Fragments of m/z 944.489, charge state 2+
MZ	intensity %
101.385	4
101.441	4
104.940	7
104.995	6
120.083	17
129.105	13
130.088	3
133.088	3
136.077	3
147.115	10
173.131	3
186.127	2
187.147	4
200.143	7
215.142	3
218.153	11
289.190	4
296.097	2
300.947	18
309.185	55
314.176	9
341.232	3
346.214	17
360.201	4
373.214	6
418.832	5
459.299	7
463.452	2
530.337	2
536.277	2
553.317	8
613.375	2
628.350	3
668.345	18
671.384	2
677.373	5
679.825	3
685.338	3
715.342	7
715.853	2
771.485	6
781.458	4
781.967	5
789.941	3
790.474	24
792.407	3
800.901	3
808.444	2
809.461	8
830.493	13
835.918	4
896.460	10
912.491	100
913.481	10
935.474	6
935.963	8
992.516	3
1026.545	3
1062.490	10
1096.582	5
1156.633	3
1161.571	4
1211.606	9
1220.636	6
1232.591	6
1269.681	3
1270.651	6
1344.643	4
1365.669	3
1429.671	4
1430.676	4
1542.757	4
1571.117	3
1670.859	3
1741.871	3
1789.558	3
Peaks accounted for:
| m/z | ion |
|---|---|
| 129.11 | y1-H2O |
| 130.09 | y1-NH3 |
| 147.12 | y1 |
| 200.14 | y2-H2O |
| 218.15 | y2 |
| 289.19 | y3 |
| 341.23 | b3 |
| 346.21 | y4 |
| 459.30 | y5 |
| 530.34 | y6 |
| 553.32 | b5 |
| 613.38 | y7-CH4SO |
| 668.35 | b6 |
| 677.37 | y7 |
| 679.83 | b12++ |
| 715.34 | b13++ |
| 792.41 | y8 |
| 835.92 | b16++ |
| 896.46 | b8 |
| 912.49 | parent-CH4SO++ |
| 992.52 | y10 |
| 1096.58 | b10 |
| 1156.63 | y12-CH4SO |
| 1211.61 | b11 |
| 1220.64 | y12 |
| 1429.67 | b13 |
| 1430.68 | b13 iso1 |
| 1542.76 | b14 |
| 1741.87 | b17 |
Proposed peptide: RIAPDDIDTVDM(+15.99)AIGAAK
Estimated probability: 0.99
PTMs: oxidation on M12
Monoisotopic mass: 1886.9408 Da
Taxon: Brochothrix thermosphacta
Measured neutral mass: 1886.963 Da
Residues the ladder does not order: R1-A3, P4-D5, I7-D8, T9-V10

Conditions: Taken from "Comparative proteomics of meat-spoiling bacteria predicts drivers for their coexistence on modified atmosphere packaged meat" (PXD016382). Sample conditions: material: bacterial cells; medium: meat simulation medium; time: exponential growth phase. The peptides come from proteins digested with trypsin. The spectra come from Q Exactive HF-X, and fragmentation was by HCD.